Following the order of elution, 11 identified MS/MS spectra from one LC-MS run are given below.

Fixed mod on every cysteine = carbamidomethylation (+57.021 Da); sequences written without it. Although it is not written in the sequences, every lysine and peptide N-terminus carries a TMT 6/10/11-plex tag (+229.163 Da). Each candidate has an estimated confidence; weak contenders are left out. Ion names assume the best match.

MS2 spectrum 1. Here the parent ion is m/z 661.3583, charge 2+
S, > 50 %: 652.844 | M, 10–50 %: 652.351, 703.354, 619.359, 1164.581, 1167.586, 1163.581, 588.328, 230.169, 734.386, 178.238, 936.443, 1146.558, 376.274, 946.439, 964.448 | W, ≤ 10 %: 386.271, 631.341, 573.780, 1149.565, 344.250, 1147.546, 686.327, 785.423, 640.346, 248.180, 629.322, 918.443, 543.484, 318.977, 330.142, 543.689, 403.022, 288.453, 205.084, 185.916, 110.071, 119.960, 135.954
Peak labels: intact tag at 230.169; y1 at 376.274; b1 at 386.271; b3 at 588.328; y3 at 619.359; p-H2O^2 at 652.351; p-NH3^2 at 652.844; b4-NH3 at 686.327; b4 at 703.354; y4 at 734.386; a6 at 918.443; y6 at 936.443; b6 at 946.439
Call: RSDDNEK, fairly high, 90%
Calculated monoisotopic mass: 1320.7039 Da

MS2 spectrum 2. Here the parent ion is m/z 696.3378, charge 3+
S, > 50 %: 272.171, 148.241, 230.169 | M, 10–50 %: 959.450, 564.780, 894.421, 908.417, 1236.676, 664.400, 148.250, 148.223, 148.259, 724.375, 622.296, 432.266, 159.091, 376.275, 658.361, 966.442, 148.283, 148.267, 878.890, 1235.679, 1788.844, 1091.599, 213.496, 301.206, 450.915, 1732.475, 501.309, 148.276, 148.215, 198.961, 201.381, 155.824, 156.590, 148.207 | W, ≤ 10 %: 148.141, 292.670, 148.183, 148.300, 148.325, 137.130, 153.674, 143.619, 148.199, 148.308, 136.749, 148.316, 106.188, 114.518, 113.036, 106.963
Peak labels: imm(W) at 159.091; intact tag at 230.169; y2 at 272.171; b2 at 432.266; y9^2 at 564.780; y10^2 at 622.296; b4 at 658.361; y6-NH3 at 724.375; y15^2 at 878.890; b14^2 at 908.417; b7 at 959.450
Call: TTPEADDWSNPSREPR, fairly high, 90%
Calculated monoisotopic mass: 2085.9919 Da

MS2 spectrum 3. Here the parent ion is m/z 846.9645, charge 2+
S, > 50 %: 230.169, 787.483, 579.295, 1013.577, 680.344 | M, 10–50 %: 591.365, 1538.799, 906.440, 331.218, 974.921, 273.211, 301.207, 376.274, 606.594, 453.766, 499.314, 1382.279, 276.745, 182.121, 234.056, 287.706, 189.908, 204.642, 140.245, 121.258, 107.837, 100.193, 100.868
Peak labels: intact tag at 230.169; b1 at 331.218; y1 at 376.274; y4 at 591.365; b4 at 680.344; y6 at 787.483; b6 at 906.440; y8 at 1013.577
Call: TYGEPEPVGASK, fairly high, 90%
Calculated monoisotopic mass: 1691.9136 Da

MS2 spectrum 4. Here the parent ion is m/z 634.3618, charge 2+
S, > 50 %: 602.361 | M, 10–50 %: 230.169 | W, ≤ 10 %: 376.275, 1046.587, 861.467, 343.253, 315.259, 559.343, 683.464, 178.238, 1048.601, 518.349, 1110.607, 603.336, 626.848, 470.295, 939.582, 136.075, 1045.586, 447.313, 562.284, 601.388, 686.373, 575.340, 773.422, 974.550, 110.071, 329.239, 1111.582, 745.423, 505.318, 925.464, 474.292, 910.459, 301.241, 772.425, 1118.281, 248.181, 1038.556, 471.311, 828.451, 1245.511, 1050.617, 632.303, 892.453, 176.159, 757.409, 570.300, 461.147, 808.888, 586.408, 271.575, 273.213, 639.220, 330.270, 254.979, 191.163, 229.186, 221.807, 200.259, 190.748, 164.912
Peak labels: intact tag at 230.169; a1 at 315.259; b1 at 343.253; y1 at 376.275; y2 at 447.313; b2 at 474.292; y3 at 518.349; a3 at 575.340; y4-CH4SO at 601.388; p-CH4SO^2 at 602.361; b3 at 603.336; b4-CH4SO at 686.373; b5-CH4SO at 757.409; b6-CH4SO at 828.451; y6-CH4SO at 861.467; b6 at 892.453; y6 at 925.464
Call: IMEM[Oxidation]AAK, fairly high, 90%
Calculated monoisotopic mass: 1266.7082 Da

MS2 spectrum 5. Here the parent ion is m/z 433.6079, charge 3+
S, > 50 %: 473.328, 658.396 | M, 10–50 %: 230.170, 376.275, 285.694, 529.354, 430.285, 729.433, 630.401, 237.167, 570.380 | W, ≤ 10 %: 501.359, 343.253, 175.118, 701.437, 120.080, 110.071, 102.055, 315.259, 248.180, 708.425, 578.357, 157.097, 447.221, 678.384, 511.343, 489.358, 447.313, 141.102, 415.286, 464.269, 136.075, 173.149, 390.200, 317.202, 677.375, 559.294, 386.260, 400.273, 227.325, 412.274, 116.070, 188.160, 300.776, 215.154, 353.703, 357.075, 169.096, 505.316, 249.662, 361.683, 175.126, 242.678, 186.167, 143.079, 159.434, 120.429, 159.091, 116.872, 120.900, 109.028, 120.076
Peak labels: imm(E) at 102.055; internal-AP-CO at 141.102; internal-AP at 169.096; intact tag at 230.170; y2^2 at 237.167; y3^2 at 285.694; a1 at 315.259; b1 at 343.253; y1 at 376.275; b2-H2O at 412.274; b2 at 430.285; y2 at 473.328; a3 at 501.359; b3-H2O at 511.343; b3 at 529.354; y3 at 570.380; a4 at 630.401; b4 at 658.396; a5 at 701.437; b5 at 729.433
Call: LSVEAPPK, high, 99%
Calculated monoisotopic mass: 1297.8011 Da

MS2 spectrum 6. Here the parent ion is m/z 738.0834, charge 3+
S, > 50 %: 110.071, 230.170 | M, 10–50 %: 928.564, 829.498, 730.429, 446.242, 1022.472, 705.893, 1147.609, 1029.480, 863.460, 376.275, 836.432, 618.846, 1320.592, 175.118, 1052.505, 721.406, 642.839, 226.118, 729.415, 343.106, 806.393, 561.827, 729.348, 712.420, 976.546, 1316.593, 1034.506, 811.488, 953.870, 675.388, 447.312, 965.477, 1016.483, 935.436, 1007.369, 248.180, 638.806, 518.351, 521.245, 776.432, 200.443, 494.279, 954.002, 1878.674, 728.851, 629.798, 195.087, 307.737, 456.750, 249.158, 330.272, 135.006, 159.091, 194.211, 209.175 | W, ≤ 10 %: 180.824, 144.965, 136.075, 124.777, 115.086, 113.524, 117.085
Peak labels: imm(H) at 110.071; intact tag at 230.170; y1 at 376.275; y2 at 447.312; y3 at 518.351; b10^2 at 561.827; b11^2 at 618.846; y10^2 at 642.839; b12^2 at 675.388; b6-H2O at 712.420; b6 at 730.429; y5 at 776.432; b7-H2O at 811.488; b7 at 829.498; y6 at 863.460; b8 at 928.564; y7 at 976.546; y9 at 1147.609
Call: AGVSVSVVHGNLSEEAAK, high, 99%
Calculated monoisotopic mass: 2211.2265 Da

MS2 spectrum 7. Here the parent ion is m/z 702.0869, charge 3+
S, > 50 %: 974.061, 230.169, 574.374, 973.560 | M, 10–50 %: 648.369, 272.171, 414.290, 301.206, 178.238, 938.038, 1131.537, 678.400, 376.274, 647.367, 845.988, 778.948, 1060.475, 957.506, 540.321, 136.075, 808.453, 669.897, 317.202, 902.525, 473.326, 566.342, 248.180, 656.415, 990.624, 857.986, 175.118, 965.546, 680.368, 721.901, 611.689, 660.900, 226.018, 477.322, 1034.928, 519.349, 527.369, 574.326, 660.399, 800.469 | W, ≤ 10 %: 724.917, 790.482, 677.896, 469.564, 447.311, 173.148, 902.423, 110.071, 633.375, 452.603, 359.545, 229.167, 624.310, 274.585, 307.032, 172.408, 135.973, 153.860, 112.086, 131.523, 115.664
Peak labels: intact tag at 230.169; b1 at 301.206; y1 at 376.274; b2 at 414.290; y2 at 477.322; b3 at 527.369; y6^2 at 574.374; b4 at 656.415; y8^2 at 660.399; y8^2+i at 660.900; y9^2 at 724.917; b10^2 at 778.948; y5 at 790.482; y11^2 at 845.988; y12^2 at 902.525; b7 at 957.506
Call: AIIEEGDKEIATK, high, 99%
Calculated monoisotopic mass: 2103.2396 Da

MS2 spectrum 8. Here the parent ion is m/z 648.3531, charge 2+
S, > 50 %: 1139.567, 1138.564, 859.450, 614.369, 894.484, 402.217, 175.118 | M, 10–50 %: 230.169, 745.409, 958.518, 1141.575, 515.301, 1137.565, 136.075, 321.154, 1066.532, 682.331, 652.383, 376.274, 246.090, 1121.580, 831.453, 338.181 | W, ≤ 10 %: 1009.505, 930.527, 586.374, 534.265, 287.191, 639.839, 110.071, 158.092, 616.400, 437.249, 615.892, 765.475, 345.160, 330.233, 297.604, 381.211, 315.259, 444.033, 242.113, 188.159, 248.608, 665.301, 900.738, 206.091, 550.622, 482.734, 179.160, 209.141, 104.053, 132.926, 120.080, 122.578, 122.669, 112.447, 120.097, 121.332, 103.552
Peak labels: imm(M) at 104.053; imm(Y) at 136.075; y1-NH3 at 158.092; y1 at 175.118; intact tag at 230.169; internal-MN at 246.090; b1 at 287.191; y2-NH3 at 321.154; y2 at 338.181; internal-VMN at 345.160; b2 at 402.217; y3 at 437.249; b3 at 515.301; y4-NH3 at 534.265; a4 at 586.374; b4 at 614.369; p-NH3^2 at 639.839; y5-NH3 at 665.301; y5 at 682.331; b5 at 745.409; a6 at 831.453; b6 at 859.450; y7 at 894.484; a7 at 930.527; b7 at 958.518; y8 at 1009.505; b8 at 1121.580
Call: GDLVMNVYR, high, 99%
Calculated monoisotopic mass: 1294.6906 Da

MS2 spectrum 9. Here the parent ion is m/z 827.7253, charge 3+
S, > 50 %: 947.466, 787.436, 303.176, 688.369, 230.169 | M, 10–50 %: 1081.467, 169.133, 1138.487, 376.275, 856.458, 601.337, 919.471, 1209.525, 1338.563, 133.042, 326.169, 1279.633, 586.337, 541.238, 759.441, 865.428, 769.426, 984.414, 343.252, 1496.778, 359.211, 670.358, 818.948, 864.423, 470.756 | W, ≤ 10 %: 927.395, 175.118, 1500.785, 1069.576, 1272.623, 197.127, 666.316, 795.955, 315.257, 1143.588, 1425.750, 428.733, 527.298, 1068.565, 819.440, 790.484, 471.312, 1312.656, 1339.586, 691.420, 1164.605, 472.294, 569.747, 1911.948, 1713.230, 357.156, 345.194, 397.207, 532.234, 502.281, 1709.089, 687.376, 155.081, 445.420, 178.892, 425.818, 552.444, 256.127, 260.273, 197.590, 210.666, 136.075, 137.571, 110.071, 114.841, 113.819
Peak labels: imm(C(cam)) at 133.042; internal-GP at 155.081; internal-PV-CO at 169.133; y1 at 175.118; internal-PV at 197.127; intact tag at 230.169; internal-PGT at 256.127; y2 at 303.176; internal-PVE at 326.169; internal-VCP at 357.156; b1 at 359.211; internal-PVEA at 397.207; b2 at 472.294; y9-H2O^2 at 532.234; y9^2 at 541.238; y10^2 at 569.747; b3 at 601.337; y5 at 666.316; b4-H2O at 670.358; b4 at 688.369; a5 at 759.441; b5-H2O at 769.426; b5 at 787.436; a6 at 919.471; y7 at 927.395; b6 at 947.466; y8 at 984.414; y9 at 1081.467; y10 at 1138.487; b8 at 1143.588; y11 at 1209.525; b9 at 1272.623; y12 at 1338.563
Call: ELESVCPVEAGPGTCTFDQR, high, 99%
Calculated monoisotopic mass: 2480.1515 Da

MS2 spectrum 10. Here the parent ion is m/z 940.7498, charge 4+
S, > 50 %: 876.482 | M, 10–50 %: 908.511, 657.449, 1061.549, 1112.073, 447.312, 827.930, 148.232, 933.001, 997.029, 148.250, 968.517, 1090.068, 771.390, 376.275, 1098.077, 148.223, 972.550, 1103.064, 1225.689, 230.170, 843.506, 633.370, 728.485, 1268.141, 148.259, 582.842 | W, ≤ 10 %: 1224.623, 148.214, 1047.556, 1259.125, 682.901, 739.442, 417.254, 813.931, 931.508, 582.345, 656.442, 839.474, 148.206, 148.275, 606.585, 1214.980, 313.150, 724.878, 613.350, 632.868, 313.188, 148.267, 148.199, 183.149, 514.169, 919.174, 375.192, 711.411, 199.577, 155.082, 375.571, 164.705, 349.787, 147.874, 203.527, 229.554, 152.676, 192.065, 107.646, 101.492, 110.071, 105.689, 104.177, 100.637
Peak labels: intact tag at 230.170; internal-PQS at 313.150; internal-AQL at 313.188; y1 at 376.275; y2 at 447.312; y10^2 at 613.350; y4 at 657.449; y5 at 728.485; b12^2 at 771.390; b13^2 at 827.930; y6 at 843.506; b15^2 at 933.001; b16^2 at 968.517; y7 at 972.550; b17^2 at 997.029; b18^2 at 1061.549; b19-H2O^2 at 1103.064; b19^2 at 1112.073; b21^2 at 1224.623; y10 at 1225.689; b22-H2O^2 at 1259.125; b22^2 at 1268.141
Call: NESEGTLERPAQLPIAGETPQSPGVEDAPIAK, fairly high, 90%
Calculated monoisotopic mass: 3758.9732 Da

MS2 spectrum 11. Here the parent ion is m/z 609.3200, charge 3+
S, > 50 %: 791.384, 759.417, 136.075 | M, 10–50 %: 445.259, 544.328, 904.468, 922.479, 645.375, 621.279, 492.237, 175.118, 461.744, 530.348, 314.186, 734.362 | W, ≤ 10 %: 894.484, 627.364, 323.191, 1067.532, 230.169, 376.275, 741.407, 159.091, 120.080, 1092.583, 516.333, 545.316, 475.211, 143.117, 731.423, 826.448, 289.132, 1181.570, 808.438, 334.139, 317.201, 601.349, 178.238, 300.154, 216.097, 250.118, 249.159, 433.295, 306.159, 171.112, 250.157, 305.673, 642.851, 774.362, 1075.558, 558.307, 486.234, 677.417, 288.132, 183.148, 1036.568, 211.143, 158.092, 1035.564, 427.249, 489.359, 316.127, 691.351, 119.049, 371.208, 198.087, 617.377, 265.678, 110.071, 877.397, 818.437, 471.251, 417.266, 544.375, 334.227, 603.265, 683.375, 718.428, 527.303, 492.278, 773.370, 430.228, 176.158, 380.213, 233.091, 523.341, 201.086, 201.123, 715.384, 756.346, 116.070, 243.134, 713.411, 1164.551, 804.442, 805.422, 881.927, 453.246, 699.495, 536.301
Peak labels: imm(Y) at 136.075; internal-LG-CO at 143.117; y1-NH3 at 158.092; imm(W) at 159.091; internal-LG at 171.112; y1 at 175.118; internal-TN-H2O at 198.087; internal-VT at 201.123; internal-TN at 216.097; intact tag at 230.169; internal-IE at 243.134; internal-EW-CO at 288.132; y2-NH3 at 289.132; internal-GIE at 300.154; y2 at 306.159; internal-EW at 316.127; b1 at 317.201; a2 at 417.266; b2-H2O at 427.249; b2 at 445.259; y3-NH3 at 475.211; internal-GIEW at 486.234; y3 at 492.237; a3 at 516.333; b3-NH3 at 527.303; b3 at 544.328; y4-H2O at 603.265; a4 at 617.377; y4 at 621.279; b4-H2O at 627.364; b4 at 645.375; y11^2 at 691.351; a5 at 731.423; y5 at 734.362; b5-H2O at 741.407; b5 at 759.417; y6-H2O at 773.370; y6-NH3 at 774.362; y6 at 791.384; a6 at 894.484; y7 at 904.468; b6 at 922.479; b7 at 1035.564; b7+i at 1036.568; y8 at 1067.532; b8-NH3 at 1075.558; b8 at 1092.583; y9-NH3 at 1164.551; y9 at 1181.570
Call: SQVTNYLGIEWMR, high, 99%
Calculated monoisotopic mass: 1824.9395 Da

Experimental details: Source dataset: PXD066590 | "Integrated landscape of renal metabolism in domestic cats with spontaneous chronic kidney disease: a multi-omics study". The biological material was derived from Felis catus. Experimental condition: material: kidney cortex. Enzymatic digestion was performed using trypsin. Instrument of acquisition: Orbitrap Fusion Lumos.